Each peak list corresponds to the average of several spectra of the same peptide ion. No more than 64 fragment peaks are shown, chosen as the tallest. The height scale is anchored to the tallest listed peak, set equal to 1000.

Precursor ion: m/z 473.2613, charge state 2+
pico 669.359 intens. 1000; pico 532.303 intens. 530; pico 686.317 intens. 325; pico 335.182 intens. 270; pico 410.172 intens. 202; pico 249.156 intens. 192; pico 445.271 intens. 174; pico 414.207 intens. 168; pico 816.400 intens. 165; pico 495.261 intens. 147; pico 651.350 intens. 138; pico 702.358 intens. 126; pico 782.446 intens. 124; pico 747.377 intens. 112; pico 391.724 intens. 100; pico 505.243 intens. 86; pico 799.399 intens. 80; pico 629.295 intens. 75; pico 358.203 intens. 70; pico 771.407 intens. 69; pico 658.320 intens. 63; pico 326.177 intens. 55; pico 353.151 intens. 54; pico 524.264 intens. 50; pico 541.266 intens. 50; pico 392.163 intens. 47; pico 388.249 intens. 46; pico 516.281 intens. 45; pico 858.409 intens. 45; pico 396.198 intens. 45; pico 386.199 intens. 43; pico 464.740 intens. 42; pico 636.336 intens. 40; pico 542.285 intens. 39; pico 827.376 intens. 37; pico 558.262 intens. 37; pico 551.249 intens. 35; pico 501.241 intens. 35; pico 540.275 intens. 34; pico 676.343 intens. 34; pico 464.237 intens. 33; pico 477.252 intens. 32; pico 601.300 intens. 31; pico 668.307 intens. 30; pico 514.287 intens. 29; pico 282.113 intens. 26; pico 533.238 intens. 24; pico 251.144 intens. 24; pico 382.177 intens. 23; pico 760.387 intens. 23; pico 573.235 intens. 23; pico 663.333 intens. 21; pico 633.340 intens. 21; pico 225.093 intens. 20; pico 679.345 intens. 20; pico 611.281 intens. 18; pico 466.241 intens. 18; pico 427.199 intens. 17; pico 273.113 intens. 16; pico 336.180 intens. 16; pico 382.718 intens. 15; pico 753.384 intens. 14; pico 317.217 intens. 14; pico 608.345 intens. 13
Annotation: y3 +GIK = 317.22, y4 +A = 388.25, y5 +G = 445.27, y6 +S = 532.30, y7 +H = 669.36, y7^2 = 335.18, y8 +I = 782.45, y8^2 = 391.72, b3 +YIH = 414.21, b4 +S = 501.24, b5 +G = 558.26, b6 +A = 629.30, b7 +G = 686.32, b8 +I = 799.40, y6-18 = 514.29, y7-18 = 651.35, y7-18^2 = 326.18, y8-18^2 = 382.72, b3-18 = 396.20, b6-18 = 611.28, b7-18 = 668.31, a2 = 249.16, a6 = 601.30, a7 = 658.32, a8 = 771.41, prec-17^2 = 464.74, HS internal = 225.09, IH internal = 251.14, SGAG internal = 273.11, HSG internal = 282.11, HSGA internal = 353.15
Best candidate: YIHSGAGIK
Certainty: 0.99
Could also be: none
PTMs: none; Elemental formula: C43H68N12O12; Calculated monoisotopic mass: 944.5080 Da; Residues whose order the peaks leave open: none

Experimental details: Sample organism: Zea mays. Precursor fragmentation: CID.